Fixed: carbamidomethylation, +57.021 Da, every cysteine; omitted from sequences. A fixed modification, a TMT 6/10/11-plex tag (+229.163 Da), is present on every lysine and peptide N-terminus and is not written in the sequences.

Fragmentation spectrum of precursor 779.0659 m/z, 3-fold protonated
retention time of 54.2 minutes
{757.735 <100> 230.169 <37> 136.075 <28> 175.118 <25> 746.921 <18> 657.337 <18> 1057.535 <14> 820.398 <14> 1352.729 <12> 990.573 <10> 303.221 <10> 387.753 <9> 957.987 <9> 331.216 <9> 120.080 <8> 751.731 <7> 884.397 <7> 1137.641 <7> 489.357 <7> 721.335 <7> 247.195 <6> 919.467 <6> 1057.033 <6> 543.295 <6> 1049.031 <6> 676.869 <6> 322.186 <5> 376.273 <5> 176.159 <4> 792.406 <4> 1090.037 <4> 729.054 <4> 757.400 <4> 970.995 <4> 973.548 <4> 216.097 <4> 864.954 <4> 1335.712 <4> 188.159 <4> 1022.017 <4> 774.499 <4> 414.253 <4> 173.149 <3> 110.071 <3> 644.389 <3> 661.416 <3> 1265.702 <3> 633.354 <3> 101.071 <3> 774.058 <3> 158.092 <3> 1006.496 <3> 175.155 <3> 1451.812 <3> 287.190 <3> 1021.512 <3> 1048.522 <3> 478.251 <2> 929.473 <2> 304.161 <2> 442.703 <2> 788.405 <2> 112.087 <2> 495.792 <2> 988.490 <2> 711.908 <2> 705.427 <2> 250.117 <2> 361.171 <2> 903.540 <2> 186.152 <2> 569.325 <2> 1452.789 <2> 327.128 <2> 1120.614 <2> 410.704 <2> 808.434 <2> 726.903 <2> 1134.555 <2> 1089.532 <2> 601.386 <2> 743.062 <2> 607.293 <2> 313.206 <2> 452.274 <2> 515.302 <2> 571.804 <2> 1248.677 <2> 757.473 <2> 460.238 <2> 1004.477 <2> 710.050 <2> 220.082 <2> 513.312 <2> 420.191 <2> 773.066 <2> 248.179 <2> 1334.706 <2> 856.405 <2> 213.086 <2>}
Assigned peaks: [(757.735, "precursor-CH4SO^3"), (230.169, "cleaved tag"), (136.075, "imm Y"), (175.118, "y1"), (657.337, "b4-CH4SO"), (820.398, "b5-CH4SO"), (1352.729, "y9"), (990.573, "y6"), (303.221, "a1"), (387.753, "y4^2"), (331.216, "b1"), (120.080, "imm F"), (884.397, "b5"), (1137.641, "y7"), (721.335, "b4"), (919.467, "b6-CH4SO"), (543.295, "b3-CH4SO"), (676.869, "y9^2"), (973.548, "y6-NH3"), (864.954, "y12^2"), (1335.712, "y9-NH3"), (774.499, "y4"), (414.253, "b2-CH4SO"), (644.389, "y3-NH3"), (661.416, "y3"), (1265.702, "y8"), (633.354, "y8^2"), (101.071, "imm Q"), (158.092, "y1-NH3"), (1006.496, "b7-CH4SO"), (478.251, "b2"), (929.473, "y13^2"), (304.161, "y2"), (112.087, "imm R-NH3"), (495.792, "y6^2"), (903.540, "y5"), (569.325, "y7^2"), (1120.614, "y7-NH3"), (1134.555, "b8-CH4SO"), (607.293, "b3"), (452.274, "y5^2"), (1248.677, "y8-NH3"), (757.473, "y4-NH3"), (460.238, "b2-H2O"), (773.066, "precursor-H2O^3"), (856.405, "a5")]
Rank 1: TM[Oxidation]ENYVSQFSEIKER
Confidence: high, 99%
Alternatives: none
Modifications: oxidation on M2 | Calculated mass: 2334.1931 Da | From protein: Bridging integrator 2 (Bin2, D3Z6Q9)

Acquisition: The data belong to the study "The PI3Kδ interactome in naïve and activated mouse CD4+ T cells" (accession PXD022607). Material from Mus musculus was analysed. Proteins were digested with trypsin. Instrument: Q Exactive Plus; fragmentation: HCD.